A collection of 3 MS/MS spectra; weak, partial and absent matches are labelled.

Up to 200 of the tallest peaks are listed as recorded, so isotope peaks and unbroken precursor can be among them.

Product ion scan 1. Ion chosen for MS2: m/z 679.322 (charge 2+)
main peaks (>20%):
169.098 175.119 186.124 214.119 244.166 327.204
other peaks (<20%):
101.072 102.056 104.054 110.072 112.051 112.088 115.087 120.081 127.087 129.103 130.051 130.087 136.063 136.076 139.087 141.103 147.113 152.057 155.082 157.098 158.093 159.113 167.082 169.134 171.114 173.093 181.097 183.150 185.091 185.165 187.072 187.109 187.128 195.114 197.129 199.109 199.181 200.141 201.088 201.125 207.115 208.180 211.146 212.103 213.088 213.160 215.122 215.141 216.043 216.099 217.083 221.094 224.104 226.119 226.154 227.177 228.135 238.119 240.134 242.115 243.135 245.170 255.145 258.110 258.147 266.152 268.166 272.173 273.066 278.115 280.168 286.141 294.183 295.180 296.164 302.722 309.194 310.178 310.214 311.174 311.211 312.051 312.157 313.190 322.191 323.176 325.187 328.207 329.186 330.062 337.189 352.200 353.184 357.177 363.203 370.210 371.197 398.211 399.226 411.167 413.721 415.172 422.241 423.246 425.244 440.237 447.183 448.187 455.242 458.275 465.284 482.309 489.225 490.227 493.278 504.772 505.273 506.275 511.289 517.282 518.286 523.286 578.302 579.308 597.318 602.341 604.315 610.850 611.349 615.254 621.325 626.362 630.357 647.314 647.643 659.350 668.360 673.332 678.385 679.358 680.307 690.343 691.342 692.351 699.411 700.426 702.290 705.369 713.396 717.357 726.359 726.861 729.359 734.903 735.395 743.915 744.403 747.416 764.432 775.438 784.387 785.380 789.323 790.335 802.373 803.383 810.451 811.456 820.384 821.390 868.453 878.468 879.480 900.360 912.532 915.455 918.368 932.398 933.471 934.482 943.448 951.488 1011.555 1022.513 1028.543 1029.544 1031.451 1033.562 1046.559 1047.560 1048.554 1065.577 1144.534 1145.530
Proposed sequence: NVLIESSFGS[+79.9663]PK [very high]
Chemical formula: C57H93N14O22P | Theoretical neutral mass: 1356.6326 Da | Neutral mass: 1356.629 Da
Marked peaks:
y1	147.113
y2	244.166
y3	411.167
y5	615.254
y6	702.290
y7	789.323
y8	918.368
y9	1031.451
y10	1144.534
b2	214.119
b3	327.204
y1-H2O	129.103
y1-NH3	130.087
y2-H2O	226.154
y3-H3PO4	313.190
y4-H3PO4	370.210
y5-H3PO4	517.282
y6-H3PO4	604.315
y7-H3PO4	691.342
y8-H3PO4	820.384
y8-H2O	900.360
y9-H3PO4	933.471
y10-H3PO4	1046.559
b3-H2O	309.194
b3-NH3	310.178
b7-NH3	726.359
a2	186.124
imm. E	102.056
imm. F	120.081
a2 isotope	187.128
b2 isotope	215.122
y2 isotope	245.170
b3 isotope	328.207
y5-H3PO4 isotope	518.286
y7-H3PO4 isotope	692.351
y8-H3PO4 isotope	821.390
y9-H3PO4 isotope	934.482
y10-H3PO4 isotope	1047.560
y10 isotope	1145.530

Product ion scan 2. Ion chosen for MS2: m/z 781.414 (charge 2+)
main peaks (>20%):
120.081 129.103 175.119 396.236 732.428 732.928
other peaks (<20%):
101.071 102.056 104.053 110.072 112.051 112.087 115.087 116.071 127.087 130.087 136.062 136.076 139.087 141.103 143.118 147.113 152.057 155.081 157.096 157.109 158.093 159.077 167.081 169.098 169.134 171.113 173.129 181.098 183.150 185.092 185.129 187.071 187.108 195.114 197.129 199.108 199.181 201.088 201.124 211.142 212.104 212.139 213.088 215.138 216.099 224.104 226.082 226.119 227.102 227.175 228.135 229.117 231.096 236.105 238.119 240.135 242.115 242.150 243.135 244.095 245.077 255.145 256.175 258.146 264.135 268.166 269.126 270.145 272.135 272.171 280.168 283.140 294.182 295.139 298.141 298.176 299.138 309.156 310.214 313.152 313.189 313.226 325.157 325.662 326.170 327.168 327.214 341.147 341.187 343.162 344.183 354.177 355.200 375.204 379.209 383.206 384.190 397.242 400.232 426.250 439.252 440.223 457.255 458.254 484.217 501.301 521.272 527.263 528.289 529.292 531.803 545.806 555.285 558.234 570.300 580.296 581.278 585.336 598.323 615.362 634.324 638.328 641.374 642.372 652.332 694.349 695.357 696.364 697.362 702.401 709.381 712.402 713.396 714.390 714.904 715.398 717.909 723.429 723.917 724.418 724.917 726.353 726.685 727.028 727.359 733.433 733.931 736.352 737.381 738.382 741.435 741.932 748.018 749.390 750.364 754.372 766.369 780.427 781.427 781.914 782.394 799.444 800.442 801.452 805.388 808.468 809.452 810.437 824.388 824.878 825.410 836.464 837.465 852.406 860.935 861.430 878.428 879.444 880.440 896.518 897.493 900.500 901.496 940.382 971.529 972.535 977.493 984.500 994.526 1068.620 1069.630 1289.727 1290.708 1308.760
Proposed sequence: RVAS[+79.9663]PAVVSPGTGKR [low]
Neutral mass: 1560.813 Da
Marked peaks:
y1	175.119
y6	615.362
y7	702.401
y8	801.452
y11	1068.620
b2	256.175
b3	327.214
b14++	694.349
y1-H2O	157.109
y1-NH3	158.093
y6-NH3	598.323
b4-H3PO4	396.236
b14-H3PO4	1289.727
precursor-H3PO4++	732.428
internal-GTG	216.099
internal-SPG-H2O	224.104
internal-SPG	242.115
internal-PAV	268.166
internal-PGTG	313.152
internal-SPGT	343.162
imm. R-NH3	112.087
b4-H3PO4 isotope	397.242
precursor-H3PO4++ isotope	732.928
precursor-H3PO4++ 2nd isotope	733.433
precursor-H3PO4++ 3rd isotope	733.931
y11 isotope	1069.630

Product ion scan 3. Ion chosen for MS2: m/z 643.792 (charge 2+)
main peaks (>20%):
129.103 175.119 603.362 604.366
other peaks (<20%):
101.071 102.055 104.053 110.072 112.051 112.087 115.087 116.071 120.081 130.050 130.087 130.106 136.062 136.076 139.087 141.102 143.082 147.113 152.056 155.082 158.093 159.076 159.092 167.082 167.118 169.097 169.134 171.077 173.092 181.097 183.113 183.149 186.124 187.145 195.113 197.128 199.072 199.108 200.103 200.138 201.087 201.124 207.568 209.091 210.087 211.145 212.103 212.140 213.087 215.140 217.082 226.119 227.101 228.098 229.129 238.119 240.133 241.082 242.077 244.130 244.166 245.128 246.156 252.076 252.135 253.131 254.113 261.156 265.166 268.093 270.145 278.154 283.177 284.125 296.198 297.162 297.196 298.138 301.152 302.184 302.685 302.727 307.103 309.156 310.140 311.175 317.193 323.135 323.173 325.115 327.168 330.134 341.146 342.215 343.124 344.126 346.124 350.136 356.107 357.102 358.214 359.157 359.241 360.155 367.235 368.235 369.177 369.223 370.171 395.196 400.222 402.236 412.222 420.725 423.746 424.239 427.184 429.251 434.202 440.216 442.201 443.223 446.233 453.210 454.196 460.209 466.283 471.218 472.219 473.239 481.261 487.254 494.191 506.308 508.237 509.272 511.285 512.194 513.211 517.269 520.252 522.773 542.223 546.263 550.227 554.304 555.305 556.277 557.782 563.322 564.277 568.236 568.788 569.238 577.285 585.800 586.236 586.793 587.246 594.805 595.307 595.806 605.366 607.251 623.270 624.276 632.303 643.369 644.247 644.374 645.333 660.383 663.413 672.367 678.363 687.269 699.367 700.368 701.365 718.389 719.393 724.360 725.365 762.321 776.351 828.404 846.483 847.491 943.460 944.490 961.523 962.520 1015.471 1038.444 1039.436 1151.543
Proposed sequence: GST[+79.9663]DKDPFLAR [moderate]; or GS[+79.9663]TDKDPFLAR [very low]
The site of the modification is ambiguous.
Neutral mass: 1285.569 Da
Marked peaks, assuming the first:
y1	175.119
y2	246.156
y3	359.241
y4	506.308
y5	603.362
y5++	302.184
y6	718.389
y7	846.483
y7++	423.746
y8++	481.261
y1-NH3	158.093
y2-NH3	229.129
y3-NH3	342.215
y8-NH3	944.490
y9-H3PO4++	522.773
b3-H3PO4	228.098
b4-H3PO4	343.124
b5-H3PO4	471.218
b9-H3PO4	943.460
precursor-H3PO4++	594.805
internal-DP	213.087
internal-DK	244.130
internal-PF	245.128
internal-PFL	358.214
internal-DKD	359.157
internal-DPF	360.155
internal-PFLA	429.251
internal-DPFL	473.239
imm. R-NH3	112.087
imm. F	120.081
b4-H3PO4 isotope	344.126
b5-H3PO4 isotope	472.219
precursor-H3PO4++ isotope	595.307
precursor-H3PO4++ 2nd isotope	595.806
y5 isotope	604.366
y5 2nd isotope	605.366
y6 isotope	719.393
y7 isotope	847.491

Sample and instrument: This sample is of Neurospora crassa origin. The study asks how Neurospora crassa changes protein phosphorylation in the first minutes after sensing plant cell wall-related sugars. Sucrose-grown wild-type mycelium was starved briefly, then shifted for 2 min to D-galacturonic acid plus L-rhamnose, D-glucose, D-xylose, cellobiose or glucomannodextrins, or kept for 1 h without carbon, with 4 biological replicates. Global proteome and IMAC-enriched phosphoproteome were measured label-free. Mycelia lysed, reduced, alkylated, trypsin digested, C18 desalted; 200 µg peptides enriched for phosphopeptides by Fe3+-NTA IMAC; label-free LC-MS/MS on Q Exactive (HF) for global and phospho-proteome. Digestion enzyme: trypsin.